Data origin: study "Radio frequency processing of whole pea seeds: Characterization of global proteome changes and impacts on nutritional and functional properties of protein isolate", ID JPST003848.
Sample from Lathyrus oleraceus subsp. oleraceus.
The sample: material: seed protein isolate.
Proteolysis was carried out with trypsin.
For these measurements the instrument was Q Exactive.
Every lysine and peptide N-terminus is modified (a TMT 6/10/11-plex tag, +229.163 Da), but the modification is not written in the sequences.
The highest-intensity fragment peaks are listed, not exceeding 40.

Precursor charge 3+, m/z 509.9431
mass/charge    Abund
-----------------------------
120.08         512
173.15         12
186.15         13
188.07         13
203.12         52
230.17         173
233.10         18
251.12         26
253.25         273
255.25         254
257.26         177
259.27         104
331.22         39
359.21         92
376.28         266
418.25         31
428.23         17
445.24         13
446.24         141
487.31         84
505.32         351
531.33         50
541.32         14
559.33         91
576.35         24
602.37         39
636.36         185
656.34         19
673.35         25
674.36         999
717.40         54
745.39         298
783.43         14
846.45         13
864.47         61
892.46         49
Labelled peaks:
674.36  b4
120.08  immonium F
505.32  y2
745.39  b5
376.28  y1
636.36  y3
230.17  whole tag
446.24  b2
359.21  b1
559.33  b3
487.31  y2-H2O
864.47  a6
717.40  a5
531.33  a3
892.46  b6
331.22  a1
418.25  a2
656.34  b4-H2O
428.23  b2-H2O
783.43  y4
541.32  b3-H2O
Match: ESLDAFMEK [99%]
Chemical formula: C62[13C]8H112N12[15N]2O21S | Monoisotopic mass: 1526.8056 Da | Mass error: +1.2 ppm | Share of listed intensity explained: 77% | Bond coverage: 8 of 8 | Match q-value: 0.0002 | Protein match: argininosuccinate synthase (KIW84_054050, A0A9D4WWL8) | Protein positions: 403-411 | Organism: Pisum sativum | Observed mass: 1526.807 Da | Stretches of unproven order: none